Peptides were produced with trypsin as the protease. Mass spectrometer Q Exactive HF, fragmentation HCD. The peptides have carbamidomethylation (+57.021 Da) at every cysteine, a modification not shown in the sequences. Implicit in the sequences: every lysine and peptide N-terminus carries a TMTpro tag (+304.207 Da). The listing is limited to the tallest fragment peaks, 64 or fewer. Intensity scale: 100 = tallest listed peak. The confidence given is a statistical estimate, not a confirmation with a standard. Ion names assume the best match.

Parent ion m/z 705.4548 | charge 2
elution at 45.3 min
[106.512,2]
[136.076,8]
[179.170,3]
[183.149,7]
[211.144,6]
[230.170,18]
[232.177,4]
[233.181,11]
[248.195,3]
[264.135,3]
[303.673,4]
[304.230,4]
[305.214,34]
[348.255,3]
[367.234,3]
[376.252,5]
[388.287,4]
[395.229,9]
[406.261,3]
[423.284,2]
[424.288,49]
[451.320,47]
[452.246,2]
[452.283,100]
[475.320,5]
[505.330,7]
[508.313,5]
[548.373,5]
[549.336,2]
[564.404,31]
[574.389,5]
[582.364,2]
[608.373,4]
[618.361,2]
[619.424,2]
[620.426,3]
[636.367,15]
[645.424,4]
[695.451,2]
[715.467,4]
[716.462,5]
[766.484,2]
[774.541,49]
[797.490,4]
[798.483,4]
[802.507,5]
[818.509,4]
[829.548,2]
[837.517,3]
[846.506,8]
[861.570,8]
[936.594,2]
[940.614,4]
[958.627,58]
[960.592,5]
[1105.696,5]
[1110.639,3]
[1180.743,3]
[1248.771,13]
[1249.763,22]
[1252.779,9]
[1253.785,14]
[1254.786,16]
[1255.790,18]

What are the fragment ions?
y1 +K 451.320, y2 +L 564.404, y4 +PI 774.541, y5 +S 861.570, y6 +P 958.627, b1 +F 452.283, b2 +P 549.336, b3 +S 636.367, b5 +PI 846.506, y6-H2O 940.614, b3-H2O 618.361, a1 424.288, a3 608.373, a5 818.509, PI-CO internal 183.149, PI internal 211.144, PSPI internal 395.229, PSPIL internal 508.313, whole tag 305.214

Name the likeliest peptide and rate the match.
FPSPILK 90%

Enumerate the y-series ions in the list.
y1, y2, y4, y5 and y6.

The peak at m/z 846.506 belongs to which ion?
Peak at m/z 846.506, assigned b5: the first 5 residues (FPSPI), charge 1+.

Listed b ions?
b1, b2, b3 and b5.

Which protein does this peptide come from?
Retinoblastoma-binding protein 5 (RBBP5, Q15291), residues 106 to 112.